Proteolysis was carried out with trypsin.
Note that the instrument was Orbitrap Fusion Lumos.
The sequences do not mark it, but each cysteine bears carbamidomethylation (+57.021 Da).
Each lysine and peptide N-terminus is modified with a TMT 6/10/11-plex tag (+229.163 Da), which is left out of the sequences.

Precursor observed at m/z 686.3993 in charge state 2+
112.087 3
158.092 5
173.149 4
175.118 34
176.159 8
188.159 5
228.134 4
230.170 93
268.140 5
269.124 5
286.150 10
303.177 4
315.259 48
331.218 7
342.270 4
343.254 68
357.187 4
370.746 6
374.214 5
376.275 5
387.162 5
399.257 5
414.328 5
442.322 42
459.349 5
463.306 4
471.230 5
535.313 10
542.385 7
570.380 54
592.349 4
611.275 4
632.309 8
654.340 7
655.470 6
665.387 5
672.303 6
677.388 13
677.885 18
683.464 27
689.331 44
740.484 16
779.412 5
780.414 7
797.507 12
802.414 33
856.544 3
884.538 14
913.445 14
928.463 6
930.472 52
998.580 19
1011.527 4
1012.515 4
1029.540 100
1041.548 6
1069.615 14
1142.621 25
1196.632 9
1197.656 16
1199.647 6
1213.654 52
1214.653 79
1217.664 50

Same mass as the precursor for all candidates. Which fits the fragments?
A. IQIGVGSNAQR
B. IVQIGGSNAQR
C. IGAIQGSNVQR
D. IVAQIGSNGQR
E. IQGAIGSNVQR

B (IVQIGGSNAQR). Matching b and y ions: 12 for A, 17 for B, 6 for C, 8 for D and 6 for E.

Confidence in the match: 0.99
Explained peaks:
1029.540,y10
230.170,whole tag
343.254,b1
570.380,b3
930.472,y9
315.259,a1
689.331,y7
442.322,b2
175.118,y1
802.414,y8
683.464,b4
998.580,b8
677.885,parent-NH3 2+
740.484,b5
884.538,b7
1069.615,b9
913.445,y9-NH3
677.388,parent-H2O 2+
797.507,b6
286.150,y2-NH3
632.309,y6
542.385,a3
672.303,y7-NH3
655.470,a4
158.092,y1-NH3
374.214,y3
414.328,a2
471.230,y4-NH3
357.187,y3-NH3
1011.527,y10-H2O
303.177,y2
228.134,internal-VQ
1012.515,y10-NH3
112.087,imm R-NH3
856.544,a7